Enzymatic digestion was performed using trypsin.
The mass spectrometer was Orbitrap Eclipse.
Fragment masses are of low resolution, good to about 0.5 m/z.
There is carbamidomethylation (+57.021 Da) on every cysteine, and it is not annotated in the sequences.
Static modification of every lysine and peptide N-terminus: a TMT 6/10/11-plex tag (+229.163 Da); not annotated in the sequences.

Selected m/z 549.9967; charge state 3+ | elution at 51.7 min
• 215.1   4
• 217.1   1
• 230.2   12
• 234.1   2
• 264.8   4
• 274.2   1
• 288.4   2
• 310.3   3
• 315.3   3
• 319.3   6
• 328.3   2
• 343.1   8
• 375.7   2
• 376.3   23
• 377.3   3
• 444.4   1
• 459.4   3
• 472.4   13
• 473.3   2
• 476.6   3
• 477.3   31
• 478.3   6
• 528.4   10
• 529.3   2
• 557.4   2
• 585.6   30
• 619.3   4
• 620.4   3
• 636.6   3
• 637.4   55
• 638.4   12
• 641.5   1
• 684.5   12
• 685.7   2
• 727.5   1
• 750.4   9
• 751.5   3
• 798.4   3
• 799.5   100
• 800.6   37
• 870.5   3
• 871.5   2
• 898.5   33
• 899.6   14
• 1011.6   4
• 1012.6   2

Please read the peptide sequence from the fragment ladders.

The precursor is at m/z 549.9967, its charge is 3+, and its neutral mass is 1646.968 Da.

In the y series, reading runs from the C-terminus and begins at water plus a proton (19.018):
y1 376.3: +357.3 = K(+229.16)
y2 477.3: +101.0 = T
y3 637.4: +160.1 = C(+57.02)
y4 750.4: +113.0 = L/I
Delta (MH+ - last y): 897.6 = residues not identified by this step

b-ion ladder, read starting at the N-terminus, from a single proton (1.007):
b2 472.4: +471.4 = possibly E + L/I, or N + Q, after taking off the terminal +229.16
b4 684.5: +212.1 = possibly D + P, or L/I + V
b5 799.5: +115.0 = D
b6 898.5: +99.0 = V
b7 1011.6: +113.1 = L/I
Last b ion to whole peptide (MH+, less water): 618.4 = residues not identified by this step

These steps get as far as (471.4 Da)(212.1 Da)DVLCTK, leaving the gaps open. L is written for L/I.

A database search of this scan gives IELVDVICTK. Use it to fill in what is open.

471.4 = (tmt)-IE (calculated 471.290)
212.1 = LV (calculated 212.152)
Calculated mass 1646.968 Da; observed 1646.968 Da.

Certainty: 0.99
Interpreted peaks: 799.5 [b5], 637.4 [y3], 800.6 [b5 iso1], 898.5 [b6], 477.3 [y2], 376.3 [y1], 899.6 [b6 iso1], 472.4 [b2], 684.5 [b4], 638.4 [y3 iso1], 750.4 [y4], 478.3 [y2 iso1], 319.3 [y3^2], 1011.6 [b7], 619.3 [y3-18], 751.5 [y4 iso1], 377.3 [y1 iso1], 459.4 [y2-18], 315.3 [a1], 375.7 [y4^2], 557.4 [a3], 1012.6 [b7 iso1], 473.3 [b2 iso1], 685.7 [b4 iso1]